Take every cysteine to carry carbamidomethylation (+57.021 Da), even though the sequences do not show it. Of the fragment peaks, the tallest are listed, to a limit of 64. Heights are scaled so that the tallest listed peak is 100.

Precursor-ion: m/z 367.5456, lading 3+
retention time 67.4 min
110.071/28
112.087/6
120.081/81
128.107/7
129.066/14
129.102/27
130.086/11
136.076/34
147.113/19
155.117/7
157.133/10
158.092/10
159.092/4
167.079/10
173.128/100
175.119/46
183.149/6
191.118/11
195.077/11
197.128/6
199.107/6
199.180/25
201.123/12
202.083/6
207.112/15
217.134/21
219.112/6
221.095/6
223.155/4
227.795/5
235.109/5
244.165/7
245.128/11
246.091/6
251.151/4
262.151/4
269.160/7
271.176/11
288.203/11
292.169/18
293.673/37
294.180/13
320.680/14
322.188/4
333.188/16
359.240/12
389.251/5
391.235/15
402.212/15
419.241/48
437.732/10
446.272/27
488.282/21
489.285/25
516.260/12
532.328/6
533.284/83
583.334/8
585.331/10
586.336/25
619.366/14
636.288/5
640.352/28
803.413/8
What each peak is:
- 175.119: y1
- 136.076: imm. Y
- 110.071: imm. H
- 640.352: y6
- 446.272: y4
- 199.180: a2
- 292.169: y5^2
- 333.188: y3
- 402.212: y7^2
- 320.680: y6^2
- 158.092: y1-NH3
- 437.732: y8^2
- 583.334: y5
- 803.413: y7
- 112.087: imm. R-NH3
Sequence: LIAYGHLTGR
Match confidence: confident, 99%
Mods: none
Molecular formula: C50H81N15O13
Intensity explained: 27%
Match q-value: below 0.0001
From protein: Brefeldin A-inhibited guanine nucleotide-exchange protein 1 (Arfgef1, G3X9K3)
Residues: 106-115
Taxon: Mus musculus

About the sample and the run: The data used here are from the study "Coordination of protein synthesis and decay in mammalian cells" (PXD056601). Biological source: Mus musculus. Digestion protease: trypsin. Instrument: Orbitrap Exploris 480; fragmentation: HCD.